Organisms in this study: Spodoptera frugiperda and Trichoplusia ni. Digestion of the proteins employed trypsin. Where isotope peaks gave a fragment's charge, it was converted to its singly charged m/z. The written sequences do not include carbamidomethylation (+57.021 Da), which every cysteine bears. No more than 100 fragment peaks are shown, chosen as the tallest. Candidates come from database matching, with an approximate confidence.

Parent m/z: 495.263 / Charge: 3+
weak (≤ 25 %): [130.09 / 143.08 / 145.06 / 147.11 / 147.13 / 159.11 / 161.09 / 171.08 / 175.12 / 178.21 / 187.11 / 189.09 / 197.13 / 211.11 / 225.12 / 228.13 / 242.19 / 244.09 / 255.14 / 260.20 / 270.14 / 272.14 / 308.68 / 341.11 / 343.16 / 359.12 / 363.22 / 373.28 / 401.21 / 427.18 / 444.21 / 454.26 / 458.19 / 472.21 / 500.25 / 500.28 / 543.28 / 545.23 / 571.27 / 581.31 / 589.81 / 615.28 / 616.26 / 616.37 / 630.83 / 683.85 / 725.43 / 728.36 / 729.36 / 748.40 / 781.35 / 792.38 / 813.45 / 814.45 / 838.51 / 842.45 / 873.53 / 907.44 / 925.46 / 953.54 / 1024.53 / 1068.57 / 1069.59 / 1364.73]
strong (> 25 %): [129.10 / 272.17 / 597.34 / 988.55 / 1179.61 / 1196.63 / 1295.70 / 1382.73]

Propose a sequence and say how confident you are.
TSVQDDIKPVEPR
How sure: almost certain, 99%

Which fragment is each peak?
- y5, 597.34
- y2, 272.17
- y11, 1295.70
- y10, 1196.63
- y10-NH3, 1179.61
- y12, 1382.73
- y9, 1068.57
- a2, 161.09
- y6, 725.43
- b2, 189.09
- y7, 838.51
- int(QDD), 359.12
- y10-H2O 2+, 589.81
- y8, 953.54
- int(VQ), 228.13
- int(VQDD), 458.19
- b3-H2O, 270.14
- int(SV-CO), 159.11
- y6 2+, 363.22
- b2-H2O, 171.08
- y1, 175.12
- y12-H2O, 1364.73
- int(QDDI), 472.21
- int(QD), 244.09
- int(SV), 187.11
- y3, 401.21
- int(IK), 242.19
- y2-NH3, 255.14
- int(PV), 197.13
- int(DIKP), 454.26
- int(VQD), 343.16
- y4, 500.28

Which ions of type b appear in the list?
b2.

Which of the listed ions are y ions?
y1, y2, y3, y4, y5, y6, y7, y8, y9, y10, y11 and y12.